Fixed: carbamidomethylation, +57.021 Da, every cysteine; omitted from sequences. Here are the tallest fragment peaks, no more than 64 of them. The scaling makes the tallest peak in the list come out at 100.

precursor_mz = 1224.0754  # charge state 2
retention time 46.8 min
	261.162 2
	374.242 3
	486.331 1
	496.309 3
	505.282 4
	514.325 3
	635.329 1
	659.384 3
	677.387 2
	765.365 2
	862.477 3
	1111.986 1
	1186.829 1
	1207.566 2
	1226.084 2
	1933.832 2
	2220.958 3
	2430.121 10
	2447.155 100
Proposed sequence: IITSVYGQSFDENLDMEMINK (prob. 90%)
PTMs: none
Formula: C106H167N25O37S2
Theoretical neutral mass: 2446.1396 Da
Mass error: -1.4 ppm
Share of listed intensity explained: 87%
Bonds covered: 7 of 20
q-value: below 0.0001
Protein match: starch synthase (SAMN05444388_10816, A0A1M5R6K8)
Residues: 171-191
Measured neutral mass: 2446.136 Da
Order not fixed by the main ion series: T3-V5, G7-Q8, S9-D15, M16-E17, I19-K21
Peak identities:
	261.162 2 [?]
	374.242 3 [y(3)]
	486.331 1 [a(5)]
	496.309 3 [b(5)-H2O]
	505.282 4 [y(4)]
	514.325 3 [b(5)]
	635.329 1 [?]
	659.384 3 [b(6)-H2O]
	677.387 2 [b(6)]
	765.365 2 [y(6)]
	862.477 3 [b(8)]
	1111.986 1 [?]
	1186.829 1 [?]
	1207.566 2 [?]
	1226.084 2 [?]
	1933.832 2 [y(16)]
	2220.958 3 [y(19)]
	2430.121 10 [?]
	2447.155 100 [parent]

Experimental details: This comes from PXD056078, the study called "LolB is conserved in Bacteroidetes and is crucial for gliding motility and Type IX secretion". Species sampled: Flavobacterium johnsoniae. Proteolytic enzyme: trypsin. Instrument of acquisition: timsTOF Pro.